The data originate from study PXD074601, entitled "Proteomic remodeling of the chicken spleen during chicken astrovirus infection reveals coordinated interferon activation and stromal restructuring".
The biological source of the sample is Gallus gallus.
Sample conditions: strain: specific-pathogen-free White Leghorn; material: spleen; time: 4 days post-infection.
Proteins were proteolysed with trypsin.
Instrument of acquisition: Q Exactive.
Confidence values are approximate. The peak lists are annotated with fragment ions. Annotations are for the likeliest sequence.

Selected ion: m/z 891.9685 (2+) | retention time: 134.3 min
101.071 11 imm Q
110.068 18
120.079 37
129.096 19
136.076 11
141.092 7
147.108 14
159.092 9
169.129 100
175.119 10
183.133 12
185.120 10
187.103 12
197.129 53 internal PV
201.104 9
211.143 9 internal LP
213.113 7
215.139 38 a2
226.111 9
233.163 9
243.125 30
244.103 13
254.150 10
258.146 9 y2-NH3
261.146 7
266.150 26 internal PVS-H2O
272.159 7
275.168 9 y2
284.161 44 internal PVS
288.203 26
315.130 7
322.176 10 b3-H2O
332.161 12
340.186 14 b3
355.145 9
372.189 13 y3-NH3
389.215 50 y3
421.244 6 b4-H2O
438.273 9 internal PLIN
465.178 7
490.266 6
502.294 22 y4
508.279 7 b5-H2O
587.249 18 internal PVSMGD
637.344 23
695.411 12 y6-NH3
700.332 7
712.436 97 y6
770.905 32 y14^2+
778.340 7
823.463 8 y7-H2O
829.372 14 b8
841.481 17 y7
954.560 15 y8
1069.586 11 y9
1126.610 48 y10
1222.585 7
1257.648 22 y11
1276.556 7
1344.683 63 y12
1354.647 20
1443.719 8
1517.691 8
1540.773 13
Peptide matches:
1. ELPVSMGDLEPLINQK [very strong, 99%]
Modified residues: none
Theoretical neutral mass: 1781.9233 Da
Precursor mass error: -0.5 ppm
Bond coverage: 12 of 15
Taxon: Gallus gallus
Measured neutral mass: 1781.922 Da
Residues the ladder does not order: E1-L2, P11-L12, Q15-K16